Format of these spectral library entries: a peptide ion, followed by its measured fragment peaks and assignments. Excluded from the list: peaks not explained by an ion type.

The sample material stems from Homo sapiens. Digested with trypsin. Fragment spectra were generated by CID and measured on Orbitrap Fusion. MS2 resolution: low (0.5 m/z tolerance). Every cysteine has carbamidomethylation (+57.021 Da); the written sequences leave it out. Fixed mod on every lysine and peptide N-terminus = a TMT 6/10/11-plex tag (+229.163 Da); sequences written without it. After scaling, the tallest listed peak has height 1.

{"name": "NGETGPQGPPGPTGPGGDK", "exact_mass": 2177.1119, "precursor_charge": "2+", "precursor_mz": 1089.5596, "mz_values": [376.32, 401.25, 491.26, 530.26, 548.42, 587.26, 631.24, 670.25, 688.32, 702.36, 759.34, 785.45, 860.41, 885.41, 895.42, 913.39, 918.02, 942.45, 957.47, 970.53, 1014.53, 1067.45, 1080.75, 1111.61, 1112.57, 1204.63, 1208.58, 1209.57, 1221.53, 1222.44, 1247.59, 1265.61, 1375.65, 1376.59, 1401.64, 1402.82, 1419.68, 1420.60, 1459.68, 1476.69, 1490.72, 1491.62, 1547.79, 1548.78, 1630.77, 1648.77, 1649.71, 1687.85, 1784.80, 1802.80, 1803.80, 1835.00], "intensity_values": [0.50, 0.11, 0.11, 0.31, 0.12, 0.10, 0.31, 0.13, 0.29, 0.27, 0.39, 0.12, 0.10, 0.15, 0.10, 0.70, 0.10, 0.14, 0.37, 0.98, 0.31, 0.36, 0.34, 0.45, 0.10, 0.18, 1.00, 0.14, 0.36, 0.10, 0.15, 0.80, 0.11, 0.10, 0.17, 0.10, 0.27, 0.10, 0.13, 0.32, 0.28, 0.12, 0.43, 0.12, 0.20, 0.29, 0.10, 0.17, 0.12, 0.82, 0.19, 0.13], "annotation": ["y1", "b2", "y2", "b3", "y3", "y4-H2O", "b4", "b5-H2O", "b5", "y5", "y6", "b6", "y7", "a7", "b7-H2O", "b7", "y18^2", "a8", "y8", "b8", "y9", "b9", "p-H2O^2", "y10", "y10 M+1", "b11-NH3", "y11", "y11 M+1", "b11", "b11 M+1", "y12-H2O", "y12", "y13-H2O", "y13-H2O M+1", "b13-H2O", "b13-H2O M+1", "b13", "b13 M+1", "b14-NH3", "b14", "y14", "y14 M+1", "y15", "y15 M+1", "b16", "y16", "y16 M+1", "b17", "b18-H2O", "b18", "b18 M+1", "y18"]}
Posterior probability: 99%